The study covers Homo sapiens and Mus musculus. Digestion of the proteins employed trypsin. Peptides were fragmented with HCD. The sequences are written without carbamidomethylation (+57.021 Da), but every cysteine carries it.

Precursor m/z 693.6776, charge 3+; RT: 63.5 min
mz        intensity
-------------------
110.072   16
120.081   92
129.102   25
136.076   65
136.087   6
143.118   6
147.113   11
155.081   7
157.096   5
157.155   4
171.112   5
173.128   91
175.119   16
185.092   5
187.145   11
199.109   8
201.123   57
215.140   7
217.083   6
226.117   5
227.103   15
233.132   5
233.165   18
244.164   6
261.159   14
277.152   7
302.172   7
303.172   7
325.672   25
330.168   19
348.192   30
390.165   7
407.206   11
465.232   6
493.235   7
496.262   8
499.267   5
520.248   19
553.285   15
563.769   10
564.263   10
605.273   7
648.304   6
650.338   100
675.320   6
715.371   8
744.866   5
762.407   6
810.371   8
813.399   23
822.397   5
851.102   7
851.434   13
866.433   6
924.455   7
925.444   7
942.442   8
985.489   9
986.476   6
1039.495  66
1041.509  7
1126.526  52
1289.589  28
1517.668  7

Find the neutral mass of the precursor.
2078.011 Da. Working: subtract the proton mass 1.00728 from the m/z, then multiply by 3.

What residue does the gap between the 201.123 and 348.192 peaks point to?
Peak-to-peak difference 147.069; matches phenylalanine (F), residue mass 147.068.

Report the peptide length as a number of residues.
The peptide has 18 residues.

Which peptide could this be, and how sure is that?
  SLFLTDLYSPEYPGPSHR - 99%

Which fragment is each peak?
imm(H)	110.07
imm(F)	120.08
imm(Y)	136.08
int PG	155.08
int SP-CO	157.10
a2	173.13
y1	175.12
int SP	185.09
int LT-CO	187.15
int PE-CO	199.11
b2	201.12
int LT	215.14
int TD	217.08
int PE	227.10
int LF-CO	233.17
int LF	261.16
y6 2+	325.67
int LTD	330.17
b3	348.19
int PEY	390.17
y7 2+	407.21
y4	496.26
y9 2+	520.25
y5	553.29
y10 2+	563.77
y6	650.34
y7	813.40
y8	942.44
y9	1039.50
y10	1126.53
y11	1289.59

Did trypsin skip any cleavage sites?
No missed cleavages.